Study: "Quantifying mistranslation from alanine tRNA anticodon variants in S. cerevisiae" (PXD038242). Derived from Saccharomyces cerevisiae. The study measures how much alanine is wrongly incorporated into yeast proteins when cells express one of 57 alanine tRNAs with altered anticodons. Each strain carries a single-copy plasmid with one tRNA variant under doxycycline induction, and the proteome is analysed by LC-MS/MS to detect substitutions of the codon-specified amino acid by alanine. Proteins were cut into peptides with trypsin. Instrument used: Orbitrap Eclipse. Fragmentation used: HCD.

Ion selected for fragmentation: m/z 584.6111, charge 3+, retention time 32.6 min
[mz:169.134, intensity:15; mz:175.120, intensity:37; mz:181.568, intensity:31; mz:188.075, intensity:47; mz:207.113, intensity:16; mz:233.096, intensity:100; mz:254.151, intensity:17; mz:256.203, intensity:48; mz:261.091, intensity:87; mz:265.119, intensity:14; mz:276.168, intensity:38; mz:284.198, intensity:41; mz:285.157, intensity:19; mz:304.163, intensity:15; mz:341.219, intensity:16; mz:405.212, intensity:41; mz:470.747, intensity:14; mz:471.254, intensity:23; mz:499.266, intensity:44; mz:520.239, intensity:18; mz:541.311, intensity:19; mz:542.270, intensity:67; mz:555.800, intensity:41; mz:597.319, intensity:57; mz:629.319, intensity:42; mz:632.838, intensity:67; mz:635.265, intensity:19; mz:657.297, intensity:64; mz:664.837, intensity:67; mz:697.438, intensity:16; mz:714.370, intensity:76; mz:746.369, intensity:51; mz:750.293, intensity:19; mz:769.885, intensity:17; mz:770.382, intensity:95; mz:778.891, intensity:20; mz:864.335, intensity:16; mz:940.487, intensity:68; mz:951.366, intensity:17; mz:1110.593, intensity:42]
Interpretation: MEYAM[+15.9949]K[+42.0106]K[+42.0106]LDHTER
Conf.: good
Modifications: oxidation on M5, acetylation on K6 and acetylation on K7
Elemental formula: C74H118N20O25S2
Monoisotopic mass: 1750.8018 Da
Explained intensity: 73%
Protein's organism: Saccharomyces cerevisiae
Residues the ladder does not order: M1-E2
Peak assignments: 175.120: y_1 | 233.096: a_2 | 256.203: int K[+42.0106]L-CO | 261.091: b_2 | 284.198: int K[+42.0106]L | 304.163: y_2 | 341.219: int K[+42.0106]K[+42.0106] | 405.212: y_3 | 470.747: y_7 2+ | 542.270: y_4 | 555.800: y_8 2+ | 597.319: y_9-CH4SO 2+ | 629.319: y_9 2+ | 632.838: y_10-CH4SO 2+ | 657.297: y_5 | 664.837: y_10 2+ | 714.370: y_11-CH4SO 2+ | 746.369: y_11 2+ | 770.382: y_6 | 940.487: y_7 | 1110.593: y_8